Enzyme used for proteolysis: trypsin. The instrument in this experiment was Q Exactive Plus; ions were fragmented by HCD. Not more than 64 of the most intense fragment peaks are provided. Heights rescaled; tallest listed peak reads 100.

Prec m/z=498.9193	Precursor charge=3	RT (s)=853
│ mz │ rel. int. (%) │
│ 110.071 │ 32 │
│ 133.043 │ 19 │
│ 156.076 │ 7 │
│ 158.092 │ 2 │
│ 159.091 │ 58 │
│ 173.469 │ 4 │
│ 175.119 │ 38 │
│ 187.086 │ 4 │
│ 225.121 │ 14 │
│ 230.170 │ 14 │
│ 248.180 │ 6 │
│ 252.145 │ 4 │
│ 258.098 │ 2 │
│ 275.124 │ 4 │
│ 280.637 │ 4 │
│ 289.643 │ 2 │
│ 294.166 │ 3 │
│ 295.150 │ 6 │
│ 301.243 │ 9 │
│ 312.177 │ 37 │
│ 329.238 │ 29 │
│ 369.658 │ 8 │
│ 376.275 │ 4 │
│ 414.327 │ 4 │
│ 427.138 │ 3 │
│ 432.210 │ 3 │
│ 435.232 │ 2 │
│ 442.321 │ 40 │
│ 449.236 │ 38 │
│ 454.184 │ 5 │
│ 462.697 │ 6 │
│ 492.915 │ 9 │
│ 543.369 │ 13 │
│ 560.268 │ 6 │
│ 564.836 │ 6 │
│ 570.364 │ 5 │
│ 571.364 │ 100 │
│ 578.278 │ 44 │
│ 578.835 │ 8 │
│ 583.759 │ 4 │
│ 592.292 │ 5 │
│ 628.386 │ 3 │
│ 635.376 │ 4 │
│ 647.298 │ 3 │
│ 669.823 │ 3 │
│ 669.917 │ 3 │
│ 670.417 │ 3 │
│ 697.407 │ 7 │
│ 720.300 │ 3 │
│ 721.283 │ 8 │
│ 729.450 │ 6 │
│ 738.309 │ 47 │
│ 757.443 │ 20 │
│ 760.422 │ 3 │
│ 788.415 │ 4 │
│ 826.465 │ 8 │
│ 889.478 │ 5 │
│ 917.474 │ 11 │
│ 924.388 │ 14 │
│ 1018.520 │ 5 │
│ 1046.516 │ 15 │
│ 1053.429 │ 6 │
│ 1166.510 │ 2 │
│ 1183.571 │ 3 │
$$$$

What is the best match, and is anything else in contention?
[+229.1629]-VIEWC[+57.0215]EHHR [99%]

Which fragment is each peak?
110.071,Imm-H
133.043,Imm-C(cam)
158.092,y_1-17
159.091,Imm-W
175.119,y_1
225.121,y_3^2
230.170,intact tag
275.124,int HH
280.637,y_4-18^2
289.643,y_4^2
294.166,y_2-18
295.150,y_2-17
301.243,a_1
312.177,y_2
329.238,b_1
369.658,y_5^2
414.327,a_2
427.138,int C[+57.0215]EH
432.210,y_3-17
442.321,b_2
449.236,y_3
454.184,y_6-17^2
462.697,y_6^2
492.915,precursor-18^3
543.369,a_3
560.268,y_4-18
571.364,b_3
578.278,y_4
583.759,y_8^2
592.292,b_7^2
720.300,y_5-18
721.283,y_5-17
729.450,a_4
738.309,y_5
757.443,b_4
889.478,a_5
917.474,b_5
924.388,y_6
1018.520,a_6
1046.516,b_6
1053.429,y_7
1166.510,y_8
1183.571,b_7

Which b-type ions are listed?
b1, b2, b3, b4, b5, b6 and b7.

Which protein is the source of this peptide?
E3 ubiquitin ligase complex SCF subunit (CTHT_0027110, G0S6W5, Chaetomium thermophilum), residues 62 to 70.

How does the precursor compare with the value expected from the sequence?
The expected m/z is 498.9206, making the error -2.7 ppm.

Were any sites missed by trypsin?
None present.